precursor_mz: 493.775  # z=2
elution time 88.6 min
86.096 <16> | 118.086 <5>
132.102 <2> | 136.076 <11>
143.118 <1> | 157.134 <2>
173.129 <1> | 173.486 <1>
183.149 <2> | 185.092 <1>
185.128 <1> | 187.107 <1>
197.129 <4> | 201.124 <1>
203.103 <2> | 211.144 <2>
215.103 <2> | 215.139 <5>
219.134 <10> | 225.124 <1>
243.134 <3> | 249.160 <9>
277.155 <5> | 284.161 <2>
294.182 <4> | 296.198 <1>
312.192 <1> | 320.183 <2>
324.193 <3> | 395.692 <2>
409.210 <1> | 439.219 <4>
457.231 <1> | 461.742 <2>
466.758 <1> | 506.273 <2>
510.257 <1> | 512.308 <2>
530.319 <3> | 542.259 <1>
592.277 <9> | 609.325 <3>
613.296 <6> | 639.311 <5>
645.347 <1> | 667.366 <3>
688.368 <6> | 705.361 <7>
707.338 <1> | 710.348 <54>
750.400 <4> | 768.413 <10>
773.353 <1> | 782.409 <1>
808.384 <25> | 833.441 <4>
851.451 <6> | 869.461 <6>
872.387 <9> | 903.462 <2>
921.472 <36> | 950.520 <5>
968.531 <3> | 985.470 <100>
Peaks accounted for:
- y1 +V, 118.09
- y2 +T, 219.13
- y3 +T, 320.18
- y5 +PL, 530.32
- y6 +D, 645.35
- b2 +EL, 243.13
- b4 +VD, 457.23
- b6 +PL, 667.37
- b7 +T, 768.41
- b8 +T, 869.46
- y2-H2O, 201.12
- y5-H2O, 512.31
- b2-H2O, 225.12
- b3-H2O, 324.19
- b4-H2O, 439.22
- b7-H2O, 750.40
- b8-H2O, 851.45
- a2, 215.14
- immonium L/I, 86.10
Ranked matches:
1. ELVDPLTTV [confident, 99%]
Modified residues: none
Molecular formula: C44H75N9O16
Theoretical neutral mass: 985.5332 Da
Bond coverage: 6 of 8
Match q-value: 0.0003
Measured neutral mass: 985.535 Da
Stretches of unproven order: E1-L2, P5-L6

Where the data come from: Derived from Homo sapiens. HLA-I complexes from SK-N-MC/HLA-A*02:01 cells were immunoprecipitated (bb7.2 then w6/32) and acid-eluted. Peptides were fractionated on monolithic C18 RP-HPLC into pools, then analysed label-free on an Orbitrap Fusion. Experimental condition: run type: fraction series; strain: SK-N-MC expressing HLA-A*02:01; material: cells; health: Ewing sarcoma; treatment: untreated; extract: HLA class I peptides (bb7.2 immunoprecipitation); fraction: 6. Proteolytic digestion was not part of the sample preparation. MS/MS acquired on Orbitrap Fusion.